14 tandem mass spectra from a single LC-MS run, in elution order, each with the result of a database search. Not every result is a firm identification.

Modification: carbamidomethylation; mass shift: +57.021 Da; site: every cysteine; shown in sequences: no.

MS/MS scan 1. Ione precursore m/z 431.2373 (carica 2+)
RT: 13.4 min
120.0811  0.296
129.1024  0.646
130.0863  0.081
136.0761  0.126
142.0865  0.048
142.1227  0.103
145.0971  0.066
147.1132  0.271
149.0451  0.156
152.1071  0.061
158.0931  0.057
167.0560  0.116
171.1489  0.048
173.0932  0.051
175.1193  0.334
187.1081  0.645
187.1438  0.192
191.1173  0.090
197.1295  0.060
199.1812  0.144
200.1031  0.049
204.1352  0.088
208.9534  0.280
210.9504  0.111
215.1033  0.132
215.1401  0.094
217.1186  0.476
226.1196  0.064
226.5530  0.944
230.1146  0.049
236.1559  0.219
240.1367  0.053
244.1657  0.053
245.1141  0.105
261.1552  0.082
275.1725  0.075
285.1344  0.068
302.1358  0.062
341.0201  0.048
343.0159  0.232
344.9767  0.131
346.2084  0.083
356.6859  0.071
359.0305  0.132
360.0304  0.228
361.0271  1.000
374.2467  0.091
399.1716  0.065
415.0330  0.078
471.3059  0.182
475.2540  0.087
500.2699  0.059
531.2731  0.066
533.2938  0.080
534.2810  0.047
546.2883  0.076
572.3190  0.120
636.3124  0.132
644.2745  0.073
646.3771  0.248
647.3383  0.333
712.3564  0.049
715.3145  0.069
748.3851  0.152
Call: LTTAEAQK
Estimated confidence: 90%
Lower-ranked matches: n/a
Mods: none | Protein: Glycosyl transferase (Ferpe_1851, H9UEF8) | Protein positions: 362-369
Fragment annotation: 147.1132: y1; 275.1725: y2; 346.2084: y3; 475.2540: y4; 546.2883: y5; 647.3383: y6; 748.3851: y7; 215.1401: b2; 129.1024: y1-H2O; 130.0863: y1-NH3; 197.1295: b2-H2O; 187.1438: a2

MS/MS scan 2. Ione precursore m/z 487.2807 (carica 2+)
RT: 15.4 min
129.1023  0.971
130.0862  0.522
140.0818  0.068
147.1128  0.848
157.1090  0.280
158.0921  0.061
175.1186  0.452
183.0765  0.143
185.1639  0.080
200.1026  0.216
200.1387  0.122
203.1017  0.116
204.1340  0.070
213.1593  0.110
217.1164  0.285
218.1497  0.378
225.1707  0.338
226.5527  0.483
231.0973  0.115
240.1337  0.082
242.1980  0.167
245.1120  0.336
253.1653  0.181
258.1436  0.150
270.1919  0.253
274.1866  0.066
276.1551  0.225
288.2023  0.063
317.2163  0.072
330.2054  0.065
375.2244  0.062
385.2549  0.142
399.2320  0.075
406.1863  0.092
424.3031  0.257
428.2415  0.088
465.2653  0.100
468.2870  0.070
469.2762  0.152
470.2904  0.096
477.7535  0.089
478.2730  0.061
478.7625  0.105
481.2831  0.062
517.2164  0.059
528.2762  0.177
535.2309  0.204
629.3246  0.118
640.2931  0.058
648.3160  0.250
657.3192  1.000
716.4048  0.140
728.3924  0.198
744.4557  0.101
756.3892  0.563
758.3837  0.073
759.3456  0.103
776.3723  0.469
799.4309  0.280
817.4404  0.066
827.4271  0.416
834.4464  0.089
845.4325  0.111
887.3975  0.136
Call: unidentified
Seems to contain ions of: RLEEEVAK (2+, m/z 487.27): 147.1128: y1; 218.1497: y2; 270.1919: b2; 317.2163: y3; 399.2320: b3; 528.2762: b4; 657.3192: b5; 756.3892: b6; 827.4271: b7

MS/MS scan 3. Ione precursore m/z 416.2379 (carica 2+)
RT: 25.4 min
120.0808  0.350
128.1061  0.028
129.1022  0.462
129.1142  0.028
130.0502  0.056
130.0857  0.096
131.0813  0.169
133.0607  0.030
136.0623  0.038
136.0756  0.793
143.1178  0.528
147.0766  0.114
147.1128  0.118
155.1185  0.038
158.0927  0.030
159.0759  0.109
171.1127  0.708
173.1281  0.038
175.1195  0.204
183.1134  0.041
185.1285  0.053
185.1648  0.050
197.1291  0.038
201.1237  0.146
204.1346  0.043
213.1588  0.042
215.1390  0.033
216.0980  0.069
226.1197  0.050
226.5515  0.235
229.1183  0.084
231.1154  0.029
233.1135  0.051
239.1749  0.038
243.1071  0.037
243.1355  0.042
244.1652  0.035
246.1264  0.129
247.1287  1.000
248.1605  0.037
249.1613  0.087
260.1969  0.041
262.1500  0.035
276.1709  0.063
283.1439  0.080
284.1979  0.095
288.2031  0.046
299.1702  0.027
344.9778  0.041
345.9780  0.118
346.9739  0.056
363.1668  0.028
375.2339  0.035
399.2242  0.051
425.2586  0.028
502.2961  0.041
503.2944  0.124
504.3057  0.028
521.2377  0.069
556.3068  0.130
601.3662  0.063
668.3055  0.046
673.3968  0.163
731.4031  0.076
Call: SAGIQISR
Estimated confidence: 80%
Lower-ranked matches: n/a
Fragment annotation: 175.1195: y1; 262.1500: y2; 375.2339: y3; 503.2944: y4; 673.3968: y6; 159.0759: b2; 216.0980: b3; 158.0927: y1-NH3; 131.0813: a2; 129.1142: imm. R

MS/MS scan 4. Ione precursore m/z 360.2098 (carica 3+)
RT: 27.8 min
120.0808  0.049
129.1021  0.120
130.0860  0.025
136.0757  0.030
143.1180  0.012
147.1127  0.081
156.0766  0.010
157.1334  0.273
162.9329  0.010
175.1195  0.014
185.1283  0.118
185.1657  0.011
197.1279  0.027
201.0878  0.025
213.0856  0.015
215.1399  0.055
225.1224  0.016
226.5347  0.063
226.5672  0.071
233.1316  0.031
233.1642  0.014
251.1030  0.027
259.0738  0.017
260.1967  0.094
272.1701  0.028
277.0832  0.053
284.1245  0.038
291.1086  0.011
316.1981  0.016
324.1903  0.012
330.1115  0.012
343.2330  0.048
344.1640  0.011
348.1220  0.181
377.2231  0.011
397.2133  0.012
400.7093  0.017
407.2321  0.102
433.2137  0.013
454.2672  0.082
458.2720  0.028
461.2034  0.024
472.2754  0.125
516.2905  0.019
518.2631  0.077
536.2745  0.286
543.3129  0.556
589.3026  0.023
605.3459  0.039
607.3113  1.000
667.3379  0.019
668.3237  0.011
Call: unknown

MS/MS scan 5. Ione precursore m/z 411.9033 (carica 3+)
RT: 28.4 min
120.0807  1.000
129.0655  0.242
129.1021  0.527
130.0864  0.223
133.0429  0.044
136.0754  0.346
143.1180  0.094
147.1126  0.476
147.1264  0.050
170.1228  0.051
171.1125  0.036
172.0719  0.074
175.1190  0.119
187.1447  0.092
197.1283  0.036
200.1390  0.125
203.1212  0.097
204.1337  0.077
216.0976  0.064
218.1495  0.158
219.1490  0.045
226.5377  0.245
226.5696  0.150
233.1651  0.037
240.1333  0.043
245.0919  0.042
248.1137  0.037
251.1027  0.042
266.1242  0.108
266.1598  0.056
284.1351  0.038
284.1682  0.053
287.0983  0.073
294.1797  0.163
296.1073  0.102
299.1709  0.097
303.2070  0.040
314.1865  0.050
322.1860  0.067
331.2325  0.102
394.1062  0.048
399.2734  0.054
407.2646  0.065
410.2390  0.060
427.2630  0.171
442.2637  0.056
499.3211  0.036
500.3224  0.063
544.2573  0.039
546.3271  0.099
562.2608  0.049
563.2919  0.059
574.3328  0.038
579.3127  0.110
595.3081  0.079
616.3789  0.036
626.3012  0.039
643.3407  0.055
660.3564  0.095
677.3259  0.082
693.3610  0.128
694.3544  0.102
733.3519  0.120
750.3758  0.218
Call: KQGIFNSQIAK
Estimated confidence: 98%
Lower-ranked matches: n/a
Mods: none | Protein: D-ribose pyranase (rbsD, H9U9W7) | Protein positions: 3-13
Fragment annotation: 147.1126: y1; 218.1495: y2; 331.2325: y3; 546.3271: y5; 660.3564: y6; 314.1865: b3; 427.2630: b4; 574.3328: b5; 129.1021: y1-H2O; 130.0864: y1-NH3; 200.1390: y2-H2O; 442.2637: y4-NH3; 643.3407: y6-NH3; 240.1333: b2-NH3; 120.0807: b2-H2O^2; 410.2390: b4-NH3; 399.2734: a4; 299.1709: internal QGI

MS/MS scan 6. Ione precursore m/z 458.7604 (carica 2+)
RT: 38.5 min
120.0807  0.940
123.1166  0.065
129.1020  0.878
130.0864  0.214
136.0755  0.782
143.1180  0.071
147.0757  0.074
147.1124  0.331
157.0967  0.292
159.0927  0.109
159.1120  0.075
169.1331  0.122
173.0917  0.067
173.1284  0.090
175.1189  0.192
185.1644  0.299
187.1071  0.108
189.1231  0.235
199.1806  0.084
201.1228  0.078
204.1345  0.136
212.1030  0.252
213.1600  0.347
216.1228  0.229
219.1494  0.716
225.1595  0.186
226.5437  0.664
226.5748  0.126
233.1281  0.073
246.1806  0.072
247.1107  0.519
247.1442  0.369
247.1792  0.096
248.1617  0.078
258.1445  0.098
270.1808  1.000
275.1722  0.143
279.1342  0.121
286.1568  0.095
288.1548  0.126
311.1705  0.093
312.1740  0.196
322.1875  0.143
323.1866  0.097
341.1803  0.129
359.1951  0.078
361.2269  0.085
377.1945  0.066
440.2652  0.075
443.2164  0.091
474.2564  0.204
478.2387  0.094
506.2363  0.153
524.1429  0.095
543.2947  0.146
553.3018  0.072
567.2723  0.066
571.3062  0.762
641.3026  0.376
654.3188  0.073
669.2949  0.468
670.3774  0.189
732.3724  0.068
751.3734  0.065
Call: FVVPPETK
Estimated confidence: 85%
Lower-ranked matches: n/a
Mods: none | Protein: DUF112 domain-containing protein (Ferpe_0138, H9U9V0) | Protein positions: 230-237
Fragment annotation: 147.1124: y1; 248.1617: y2; 474.2564: y4; 571.3062: y5; 286.1568: y5^2; 670.3774: y6; 247.1442: b2; 129.1020: y1-H2O; 130.0864: y1-NH3; 359.1951: y3-H2O; 553.3018: y5-H2O; 219.1494: a2; 120.0807: imm. F

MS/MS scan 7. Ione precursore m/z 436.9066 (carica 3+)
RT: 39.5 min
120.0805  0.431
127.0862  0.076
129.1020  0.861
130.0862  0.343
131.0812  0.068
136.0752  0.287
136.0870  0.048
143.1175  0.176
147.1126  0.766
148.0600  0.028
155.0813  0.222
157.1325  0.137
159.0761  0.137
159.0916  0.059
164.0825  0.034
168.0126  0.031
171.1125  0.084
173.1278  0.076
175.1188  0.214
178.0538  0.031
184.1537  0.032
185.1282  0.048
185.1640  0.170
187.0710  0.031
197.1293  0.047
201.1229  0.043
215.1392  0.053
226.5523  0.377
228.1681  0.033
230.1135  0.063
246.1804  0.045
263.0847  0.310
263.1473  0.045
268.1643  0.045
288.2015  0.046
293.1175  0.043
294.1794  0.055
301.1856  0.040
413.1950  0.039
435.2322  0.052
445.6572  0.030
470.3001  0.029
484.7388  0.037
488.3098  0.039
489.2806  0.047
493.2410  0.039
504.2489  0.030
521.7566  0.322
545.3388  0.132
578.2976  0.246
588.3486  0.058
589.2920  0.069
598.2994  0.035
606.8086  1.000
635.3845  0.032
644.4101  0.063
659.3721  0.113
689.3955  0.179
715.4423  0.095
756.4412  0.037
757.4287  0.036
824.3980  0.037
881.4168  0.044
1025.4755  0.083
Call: no confident match

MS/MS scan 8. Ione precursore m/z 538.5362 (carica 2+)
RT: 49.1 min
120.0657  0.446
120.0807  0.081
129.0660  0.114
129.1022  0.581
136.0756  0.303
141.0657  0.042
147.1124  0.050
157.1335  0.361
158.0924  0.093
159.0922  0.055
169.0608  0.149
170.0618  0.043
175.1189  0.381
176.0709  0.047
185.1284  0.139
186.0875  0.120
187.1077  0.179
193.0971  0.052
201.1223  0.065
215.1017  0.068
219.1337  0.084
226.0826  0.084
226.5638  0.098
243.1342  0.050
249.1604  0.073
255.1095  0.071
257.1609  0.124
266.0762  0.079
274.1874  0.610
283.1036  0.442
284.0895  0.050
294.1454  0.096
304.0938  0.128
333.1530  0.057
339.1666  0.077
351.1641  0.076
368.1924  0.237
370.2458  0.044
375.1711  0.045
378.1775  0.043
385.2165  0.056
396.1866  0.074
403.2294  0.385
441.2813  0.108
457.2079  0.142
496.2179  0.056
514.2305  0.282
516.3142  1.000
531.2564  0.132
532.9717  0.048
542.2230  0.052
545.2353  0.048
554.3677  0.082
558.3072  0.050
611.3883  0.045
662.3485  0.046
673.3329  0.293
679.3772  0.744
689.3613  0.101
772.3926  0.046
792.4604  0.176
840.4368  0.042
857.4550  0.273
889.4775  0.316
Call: no peptide assigned

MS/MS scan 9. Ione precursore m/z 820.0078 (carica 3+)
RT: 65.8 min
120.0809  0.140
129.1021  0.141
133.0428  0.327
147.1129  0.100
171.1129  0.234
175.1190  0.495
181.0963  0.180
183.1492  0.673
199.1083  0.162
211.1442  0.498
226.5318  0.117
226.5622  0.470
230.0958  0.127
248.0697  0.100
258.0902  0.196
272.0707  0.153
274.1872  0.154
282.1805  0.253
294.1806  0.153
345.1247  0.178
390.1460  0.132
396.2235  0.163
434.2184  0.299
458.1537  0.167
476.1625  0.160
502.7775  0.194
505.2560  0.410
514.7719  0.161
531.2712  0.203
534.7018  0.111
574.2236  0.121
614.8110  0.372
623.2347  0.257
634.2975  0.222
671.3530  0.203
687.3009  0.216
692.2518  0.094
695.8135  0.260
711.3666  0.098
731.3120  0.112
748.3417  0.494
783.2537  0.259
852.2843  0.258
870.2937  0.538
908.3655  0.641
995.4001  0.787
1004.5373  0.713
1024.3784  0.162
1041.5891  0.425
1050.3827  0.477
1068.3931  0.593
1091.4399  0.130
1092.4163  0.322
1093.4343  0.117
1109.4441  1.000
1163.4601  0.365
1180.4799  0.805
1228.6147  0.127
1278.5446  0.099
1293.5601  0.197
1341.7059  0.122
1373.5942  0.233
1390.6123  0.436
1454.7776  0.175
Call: unidentified

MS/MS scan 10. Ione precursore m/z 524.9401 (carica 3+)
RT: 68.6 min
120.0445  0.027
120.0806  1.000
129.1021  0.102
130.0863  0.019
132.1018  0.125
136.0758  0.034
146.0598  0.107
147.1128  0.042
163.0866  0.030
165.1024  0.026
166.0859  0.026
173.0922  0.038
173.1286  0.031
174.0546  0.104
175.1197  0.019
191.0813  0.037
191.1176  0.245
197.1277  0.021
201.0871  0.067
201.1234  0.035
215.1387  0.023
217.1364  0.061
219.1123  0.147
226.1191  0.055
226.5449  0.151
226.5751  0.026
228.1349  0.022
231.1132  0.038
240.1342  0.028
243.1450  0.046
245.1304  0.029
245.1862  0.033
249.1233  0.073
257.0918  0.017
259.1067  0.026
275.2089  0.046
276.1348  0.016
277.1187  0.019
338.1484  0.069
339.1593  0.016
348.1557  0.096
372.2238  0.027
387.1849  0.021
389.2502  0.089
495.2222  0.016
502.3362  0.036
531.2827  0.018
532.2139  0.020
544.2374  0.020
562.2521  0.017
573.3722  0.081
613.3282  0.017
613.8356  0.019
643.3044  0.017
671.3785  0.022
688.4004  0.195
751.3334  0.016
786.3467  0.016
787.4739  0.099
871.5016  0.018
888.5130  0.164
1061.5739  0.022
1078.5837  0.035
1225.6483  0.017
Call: unknown

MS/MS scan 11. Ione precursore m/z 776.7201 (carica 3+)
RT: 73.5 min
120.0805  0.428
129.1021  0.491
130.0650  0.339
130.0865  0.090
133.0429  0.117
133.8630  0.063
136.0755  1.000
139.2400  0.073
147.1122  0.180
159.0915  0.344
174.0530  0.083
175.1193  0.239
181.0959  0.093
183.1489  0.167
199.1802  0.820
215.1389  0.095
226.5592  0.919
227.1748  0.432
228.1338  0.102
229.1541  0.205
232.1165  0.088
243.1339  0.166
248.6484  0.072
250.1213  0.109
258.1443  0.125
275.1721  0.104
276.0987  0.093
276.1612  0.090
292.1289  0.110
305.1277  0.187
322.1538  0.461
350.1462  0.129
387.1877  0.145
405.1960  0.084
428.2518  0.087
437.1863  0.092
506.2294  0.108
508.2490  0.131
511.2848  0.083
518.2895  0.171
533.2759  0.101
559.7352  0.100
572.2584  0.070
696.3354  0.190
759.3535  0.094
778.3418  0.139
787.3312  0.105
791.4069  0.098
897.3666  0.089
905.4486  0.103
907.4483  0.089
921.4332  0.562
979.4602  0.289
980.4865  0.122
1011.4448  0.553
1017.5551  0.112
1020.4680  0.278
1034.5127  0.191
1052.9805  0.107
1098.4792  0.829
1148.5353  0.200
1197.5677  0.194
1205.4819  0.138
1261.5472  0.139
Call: unknown

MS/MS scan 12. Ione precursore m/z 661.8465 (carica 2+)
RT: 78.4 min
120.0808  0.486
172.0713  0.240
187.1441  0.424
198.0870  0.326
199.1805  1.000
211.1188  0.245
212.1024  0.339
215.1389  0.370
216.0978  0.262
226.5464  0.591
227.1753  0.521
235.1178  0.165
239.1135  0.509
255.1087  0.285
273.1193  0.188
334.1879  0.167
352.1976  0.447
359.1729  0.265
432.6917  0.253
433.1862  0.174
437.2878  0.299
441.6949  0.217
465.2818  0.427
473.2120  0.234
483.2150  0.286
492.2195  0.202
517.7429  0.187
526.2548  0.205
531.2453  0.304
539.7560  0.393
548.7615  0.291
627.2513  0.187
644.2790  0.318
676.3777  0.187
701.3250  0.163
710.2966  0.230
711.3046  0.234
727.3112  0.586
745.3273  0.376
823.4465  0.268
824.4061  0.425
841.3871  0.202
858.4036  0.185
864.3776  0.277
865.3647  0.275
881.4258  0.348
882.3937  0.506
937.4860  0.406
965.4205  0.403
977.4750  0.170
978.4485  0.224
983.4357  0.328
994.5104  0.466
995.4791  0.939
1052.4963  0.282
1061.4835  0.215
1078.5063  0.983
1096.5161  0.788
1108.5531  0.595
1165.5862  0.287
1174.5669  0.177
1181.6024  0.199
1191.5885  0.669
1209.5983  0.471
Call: no reliable match

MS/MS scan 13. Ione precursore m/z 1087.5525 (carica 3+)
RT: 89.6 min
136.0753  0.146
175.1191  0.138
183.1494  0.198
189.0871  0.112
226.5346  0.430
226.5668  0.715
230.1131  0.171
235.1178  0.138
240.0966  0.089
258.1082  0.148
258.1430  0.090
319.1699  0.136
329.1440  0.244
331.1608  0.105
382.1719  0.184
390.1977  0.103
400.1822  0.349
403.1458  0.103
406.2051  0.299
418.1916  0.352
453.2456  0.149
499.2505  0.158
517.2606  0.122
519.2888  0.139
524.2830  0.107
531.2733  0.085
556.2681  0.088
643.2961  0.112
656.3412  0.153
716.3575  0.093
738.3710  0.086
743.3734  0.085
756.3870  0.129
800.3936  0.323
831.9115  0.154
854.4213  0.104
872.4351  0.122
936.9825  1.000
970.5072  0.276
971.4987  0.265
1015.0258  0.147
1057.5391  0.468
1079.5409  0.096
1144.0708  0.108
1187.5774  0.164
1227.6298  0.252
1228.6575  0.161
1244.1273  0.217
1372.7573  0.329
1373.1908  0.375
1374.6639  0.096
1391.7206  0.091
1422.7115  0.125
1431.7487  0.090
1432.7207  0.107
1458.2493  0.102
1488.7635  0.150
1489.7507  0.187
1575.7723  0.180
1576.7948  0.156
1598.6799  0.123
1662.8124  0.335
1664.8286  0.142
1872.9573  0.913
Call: not identified

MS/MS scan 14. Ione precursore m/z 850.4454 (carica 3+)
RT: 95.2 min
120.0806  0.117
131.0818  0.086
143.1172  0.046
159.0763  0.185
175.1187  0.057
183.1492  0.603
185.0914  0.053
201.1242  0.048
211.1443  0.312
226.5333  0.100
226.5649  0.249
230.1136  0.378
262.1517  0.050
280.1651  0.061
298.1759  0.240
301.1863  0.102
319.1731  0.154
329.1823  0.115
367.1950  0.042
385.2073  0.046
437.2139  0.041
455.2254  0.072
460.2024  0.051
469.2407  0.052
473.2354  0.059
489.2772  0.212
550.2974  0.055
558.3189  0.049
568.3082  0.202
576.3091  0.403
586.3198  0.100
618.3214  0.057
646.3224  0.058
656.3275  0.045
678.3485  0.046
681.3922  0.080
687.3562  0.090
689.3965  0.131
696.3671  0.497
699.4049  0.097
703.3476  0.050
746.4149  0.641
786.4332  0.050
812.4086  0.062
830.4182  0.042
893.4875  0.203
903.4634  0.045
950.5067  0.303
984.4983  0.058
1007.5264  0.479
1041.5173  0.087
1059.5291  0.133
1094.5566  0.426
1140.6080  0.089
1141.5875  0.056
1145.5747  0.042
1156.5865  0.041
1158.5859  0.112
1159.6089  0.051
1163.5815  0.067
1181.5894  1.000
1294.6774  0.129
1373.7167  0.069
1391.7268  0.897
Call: no peptide assigned

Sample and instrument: Material from Fervidobacterium pennivorans DSM 9078 was analysed. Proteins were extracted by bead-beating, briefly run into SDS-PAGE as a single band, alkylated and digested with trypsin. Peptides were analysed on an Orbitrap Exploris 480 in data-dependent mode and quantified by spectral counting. Experimental condition: strain: DSM 9078; genome: CP003260. The sample was digested using trypsin. Instrument = Orbitrap Exploris 480.